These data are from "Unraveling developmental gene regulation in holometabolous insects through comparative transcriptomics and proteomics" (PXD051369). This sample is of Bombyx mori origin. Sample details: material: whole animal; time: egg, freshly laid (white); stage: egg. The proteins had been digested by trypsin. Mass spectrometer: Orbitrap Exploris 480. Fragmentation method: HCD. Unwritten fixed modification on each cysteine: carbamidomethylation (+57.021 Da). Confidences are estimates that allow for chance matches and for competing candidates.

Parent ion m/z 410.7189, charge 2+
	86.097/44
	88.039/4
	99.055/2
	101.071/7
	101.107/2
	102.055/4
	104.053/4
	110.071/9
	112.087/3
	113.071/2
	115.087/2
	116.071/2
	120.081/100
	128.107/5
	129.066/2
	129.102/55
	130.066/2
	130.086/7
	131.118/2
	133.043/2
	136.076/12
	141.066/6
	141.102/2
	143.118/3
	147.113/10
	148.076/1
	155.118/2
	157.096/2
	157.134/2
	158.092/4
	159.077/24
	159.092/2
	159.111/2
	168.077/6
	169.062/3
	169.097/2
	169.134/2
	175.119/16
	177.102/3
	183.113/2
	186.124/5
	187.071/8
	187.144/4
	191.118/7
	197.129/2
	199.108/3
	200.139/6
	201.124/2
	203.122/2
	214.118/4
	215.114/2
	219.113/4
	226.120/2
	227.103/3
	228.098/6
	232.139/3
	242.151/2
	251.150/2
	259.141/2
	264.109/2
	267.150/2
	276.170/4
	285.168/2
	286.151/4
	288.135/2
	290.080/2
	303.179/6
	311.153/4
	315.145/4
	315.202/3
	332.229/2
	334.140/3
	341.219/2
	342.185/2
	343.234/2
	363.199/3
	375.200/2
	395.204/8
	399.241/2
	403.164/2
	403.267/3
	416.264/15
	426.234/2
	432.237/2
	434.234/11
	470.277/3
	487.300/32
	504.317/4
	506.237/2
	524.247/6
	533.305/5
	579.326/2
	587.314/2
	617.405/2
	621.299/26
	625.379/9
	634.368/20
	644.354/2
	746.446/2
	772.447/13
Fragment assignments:
120.081  F immonium
86.097  L/I immonium
487.300  y4
159.077  a2
634.368  y5
175.119  y1
416.264  y3
187.071  b2
101.071  Q immonium
191.118  AF-CO internal
303.179  y2
219.113  AF internal
286.151  y2-NH3
158.092  y1-NH3
88.039  a1
169.062  b2-H2O
470.277  y4-NH3
334.140  b3
112.087  R-NH3 immonium
242.151  LQ internal
285.168  y2-H2O
First choice: DAFALQR [0.95]
Modified residues: none
Molecular formula: C36H57N11O11
Monoisotopic mass: 819.4239 Da
Bond coverage: 5 of 6
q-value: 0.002
Protein's organism: Bombyx mori
Measured neutral mass: 819.423 Da
Order not shown by the fragments: D1-A2
Probably mixed in: VNICELTAGKK, charge 3, m/z 411.56; its peaks: y1 147.113, b2 214.118, y3 332.229, y4 403.267, y5 504.317, y7 746.446